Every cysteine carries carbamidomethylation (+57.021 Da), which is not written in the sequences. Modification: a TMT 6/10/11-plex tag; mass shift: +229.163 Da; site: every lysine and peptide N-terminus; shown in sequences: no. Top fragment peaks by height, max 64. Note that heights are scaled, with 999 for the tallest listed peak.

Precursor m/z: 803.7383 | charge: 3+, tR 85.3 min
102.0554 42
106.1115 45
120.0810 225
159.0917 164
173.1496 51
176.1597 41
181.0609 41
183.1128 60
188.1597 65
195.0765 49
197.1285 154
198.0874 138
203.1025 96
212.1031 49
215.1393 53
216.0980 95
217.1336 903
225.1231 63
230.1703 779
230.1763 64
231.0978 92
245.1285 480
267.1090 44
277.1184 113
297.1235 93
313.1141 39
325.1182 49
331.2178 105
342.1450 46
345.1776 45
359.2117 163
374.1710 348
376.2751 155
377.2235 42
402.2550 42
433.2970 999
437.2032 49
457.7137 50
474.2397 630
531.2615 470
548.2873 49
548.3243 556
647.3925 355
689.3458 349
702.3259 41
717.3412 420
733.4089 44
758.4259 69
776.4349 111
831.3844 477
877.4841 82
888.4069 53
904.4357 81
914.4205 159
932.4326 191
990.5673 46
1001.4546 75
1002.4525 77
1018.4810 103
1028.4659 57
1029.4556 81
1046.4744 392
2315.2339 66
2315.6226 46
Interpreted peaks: 433.30 -> y2, 217.13 -> int. PF-CO, 230.17 -> whole tag, 474.24 -> b2, 548.32 -> y3, 245.13 -> int. PF, 831.38 -> b5, 531.26 -> b3, 717.34 -> b4, 1046.47 -> b7, 647.39 -> y4, 689.35 -> a4, 374.17 -> int. PFE, 120.08 -> imm. F, 932.43 -> b6, 159.09 -> imm. W, 359.21 -> b1, 914.42 -> b6-H2O, 376.28 -> y1, 197.13 -> int. LT-H2O, 198.09 -> int. NT-H2O, 277.12 -> int. FE, 776.43 -> y5, 331.22 -> a1, 1018.48 -> a7, 203.10 -> int. TE-CO, 216.10 -> int. NT, 231.10 -> int. TE, 877.48 -> y6, 1029.46 -> b7-NH3, 904.44 -> a6, 758.43 -> y5-H2O, 1028.47 -> b7-H2O, 215.14 -> int. LT, 212.10 -> int. NP, 990.57 -> y7, 102.06 -> imm. E
Ranking:
* EDGWNTNPFELTEVDGK - 99%
Modified residues: only the fixed ones; Calculated monoisotopic mass: 2408.1902 Da; Bonds covered: 14 of 16; Source protein: Carnosine dipeptidase 2, isoform A (Cndp2, Q8MT58); Taxon: Drosophila melanogaster; Order taken from the database: P8-E10

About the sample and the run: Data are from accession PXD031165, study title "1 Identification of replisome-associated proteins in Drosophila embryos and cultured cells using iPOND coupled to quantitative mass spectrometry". Sample origin: Drosophila melanogaster. The sample: material: whole embryos; time: 3-5 h after egg laying (post-MZT); extract: iPOND streptavidin pull-down of EdU-labelled nascent chromatin; multiplexed conditions: EdU pulse and thymidine chase replicates. Cleaved with trypsin. How were the ions fragmented? By HCD.